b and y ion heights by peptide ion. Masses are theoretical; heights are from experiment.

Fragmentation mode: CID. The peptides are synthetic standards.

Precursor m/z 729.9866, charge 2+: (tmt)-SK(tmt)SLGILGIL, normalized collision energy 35
466.302	13	b5++
522.845	21	b6++
579.387	41	b7++
607.897	100	b8++
664.439	40	b9++
674.460	2	b2
874.576	2	b4
931.598	2	b5
1044.682	6	b6
1157.766	2	b7
1214.787	2	b8

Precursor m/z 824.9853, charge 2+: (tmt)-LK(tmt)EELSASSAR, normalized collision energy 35
246.156	2	y2
333.188	5	y3
343.254	13	b1
420.220	8	y4
491.257	8	y5
536.344	19	b5++
578.289	19	y6
579.860	25	b6++
615.379	35	b7++
653.862	31	y10++
658.895	48	b8++
691.373	100	y7
700.512	41	b2
702.411	34	b9++
737.930	50	b10++
829.555	27	b3
949.458	36	y9
958.597	78	b4
1071.681	21	b5
1158.714	17	b6
1229.751	15	b7
1306.716	28	y10
1316.783	13	b8
1403.815	12	b9
1474.852	35	b10

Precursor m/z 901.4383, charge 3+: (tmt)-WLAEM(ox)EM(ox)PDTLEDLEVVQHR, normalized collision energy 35
312.178	2	y2
416.250	2	b1
440.236	5	y3
498.267	2	y8++
529.334	5	b2
539.305	7	y4
562.788	1	y9++
600.371	6	b3
638.373	7	y5
669.854	5	y11++
729.413	5	b4
767.416	6	y6
775.894	8	y13++
849.412	3	y14++
876.449	5	b5
880.500	100	y7
913.933	2	y15++
987.451	1	y16++
995.527	6	y8
1005.491	6	b6
1087.491	2	y18++
1124.569	7	y9
1152.527	20	b7
1237.654	4	y10
1264.598	3	b19++
1338.701	1	y11
1364.606	2	b9
1465.654	1	b10
1550.781	4	y13

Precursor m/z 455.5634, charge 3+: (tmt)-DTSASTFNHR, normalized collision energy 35
156.593	9	y2++
175.119	73	y1
213.614	7	y3++
287.148	23	y4++
312.178	18	y2
337.672	39	y5++
345.197	16	b1
381.188	55	y6++
416.707	27	y7++
426.221	91	y3
510.746	14	y9++
533.277	32	b3
573.289	73	y4
595.786	39	b9++
604.314	100	b4
674.337	34	y5
691.346	23	b5
761.369	18	y6
792.394	16	b6
1053.505	2	b8

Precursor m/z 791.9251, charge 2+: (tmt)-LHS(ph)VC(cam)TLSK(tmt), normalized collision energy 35
339.223	18	y4++
343.254	35	b1
373.694	4	b4++
376.276	100	y1
419.239	2	y5++
453.709	14	b5++
463.308	51	y2
468.773	4	y6++
480.313	60	b2
504.233	8	b6++
552.272	9	y7++
560.775	25	b7++
576.392	45	y3
604.291	46	b8++
620.802	22	y8++
647.312	8	b3
677.440	33	y4
746.380	69	b4
837.470	68	y5
906.411	16	b5
936.539	59	y6
1007.458	5	b6
1103.537	23	y7
1120.542	8	b7
1207.574	45	b8
1240.596	10	y8

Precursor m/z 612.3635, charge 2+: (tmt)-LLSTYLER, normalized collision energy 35
175.119	12	y1
304.162	5	y2
343.254	53	b1
417.246	4	y3
456.338	34	b2
543.370	13	b3
580.309	14	y4
644.418	31	b4
681.357	11	y5
768.389	50	y6
807.481	72	b5
881.473	87	y7
920.565	60	b6
1049.608	100	b7

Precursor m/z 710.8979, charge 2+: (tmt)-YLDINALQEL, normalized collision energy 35
261.145	8	y2
389.203	20	y3
502.287	12	y4
506.318	4	b2
573.324	8	y5
621.345	4	b3
687.367	12	y6
734.429	20	b4
848.472	20	b5
919.509	60	b6
1032.593	100	b7
1160.651	68	b8

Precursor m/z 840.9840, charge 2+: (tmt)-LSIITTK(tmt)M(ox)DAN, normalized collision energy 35
343.254	11	b1
430.286	6	b2
513.260	6	y7++
543.370	17	b3
608.407	11	b7++
656.454	17	b4
681.925	6	b8++
739.439	100	b9++
757.502	6	b5
774.957	50	b10++
823.418	33	y5
1025.513	11	y7
1138.598	11	y8
1338.714	6	y10

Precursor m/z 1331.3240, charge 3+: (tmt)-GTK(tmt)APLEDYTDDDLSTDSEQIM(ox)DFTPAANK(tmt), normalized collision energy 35
376.276	5	y1
408.771	3	b4++
490.319	5	y2
513.839	5	b6++
561.356	11	y3
578.361	5	b7++
632.393	8	y4
635.874	42	b8++
717.406	5	b9++
729.446	84	y5
745.497	5	b3
816.534	18	b4
825.443	24	b11++
830.493	26	y6
848.924	5	y13++
882.956	29	b12++
940.470	50	b13++
956.962	5	y15++
977.562	34	y7
997.012	24	b14++
1000.478	3	y16++
1026.671	13	b6
1040.528	16	b15++
1057.020	8	y17++
1091.052	5	b16++
1092.589	26	y8
1114.533	8	y18++
1148.565	100	b17++
1155.714	18	b7
1172.047	13	y19++
1192.081	13	b18++
1229.560	11	y20++
1239.624	37	y9
1256.603	45	b19++
1270.741	34	b8
1280.084	13	y21++
1320.632	5	b20++
1352.708	16	y10
1361.616	3	y22++
1377.174	61	b21++
1419.129	11	y23++
1433.804	8	b9
1450.692	18	b22++
1480.767	18	y11
1483.650	3	y24++
1508.205	34	b23++
1534.852	3	b10
1540.192	3	y25++
1581.739	47	b24++
1609.809	13	y12
1632.263	58	b25++
1649.879	13	b11
1696.841	26	y13
1716.308	21	b27++
1751.827	16	b28++
1764.906	11	b12
1802.866	5	y28++
1811.868	3	y14
1879.933	21	b13
1912.916	11	y15
1993.017	8	b14
1999.948	5	y16

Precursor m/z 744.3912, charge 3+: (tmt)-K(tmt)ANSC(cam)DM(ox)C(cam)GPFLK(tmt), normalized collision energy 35
376.276	27	y1
489.360	20	y2
567.802	100	b6++
587.428	7	b1
636.428	7	y3
641.320	13	b7++
658.465	7	b2
686.817	7	y9++
721.336	33	b8++
730.333	7	y10++
733.481	33	y4
790.502	33	y5
871.907	7	b11++
928.449	13	b12++
950.533	13	y6
1097.568	20	y7

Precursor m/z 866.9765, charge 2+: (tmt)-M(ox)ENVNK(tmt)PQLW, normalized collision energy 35
318.181	2	y2
377.206	3	b1
506.248	8	b2
543.293	27	y4
557.335	1	y7++
595.834	31	b6++
620.291	7	b3
644.360	2	b7++
708.389	55	b8++
719.360	39	b4
764.932	100	b9++
833.402	9	b5
900.550	17	y5
1014.593	27	y6
1113.662	9	y7
1190.660	37	b6
1227.705	22	y8
1356.747	11	y9

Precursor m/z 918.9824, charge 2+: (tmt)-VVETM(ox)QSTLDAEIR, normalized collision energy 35
288.203	40	y2
329.239	40	b1
428.307	20	b2
488.283	100	y4
557.350	40	b3
1349.682	60	b10
1549.762	20	b12

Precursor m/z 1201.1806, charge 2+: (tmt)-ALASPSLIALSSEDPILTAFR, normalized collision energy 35
414.291	9	b2
485.328	10	b3
494.272	1	y4
572.361	16	b4
607.356	2	y5
756.445	4	b6
817.493	100	y7
869.529	14	b7
932.520	6	y8
982.613	18	b8
1053.651	13	b9
1061.563	2	y9
1148.595	6	y10
1166.735	13	b10
1235.627	13	y11
1253.767	5	b11
1348.711	9	y12
1419.748	18	y13
1469.841	3	b13
1532.832	8	y14
1584.868	49	b14
1645.916	2	y15
1732.948	1	y16
1830.001	18	y17
1908.089	1	b17
1917.033	5	y18
1988.070	4	y19

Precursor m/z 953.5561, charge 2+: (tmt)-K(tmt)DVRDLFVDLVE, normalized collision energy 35
587.428	5	b1
593.371	3	b6++
666.906	9	b7++
702.455	66	b2
716.440	9	b8++
773.953	100	b9++
801.523	2	b3
830.495	51	b10++
834.461	1	y7
880.030	59	b11++
957.625	1	b4
1072.651	10	b5
1105.589	1	y9
1185.736	1	b6
1204.657	40	y10
1319.684	2	y11
1332.804	1	b7
1431.872	2	b8
1546.899	1	b9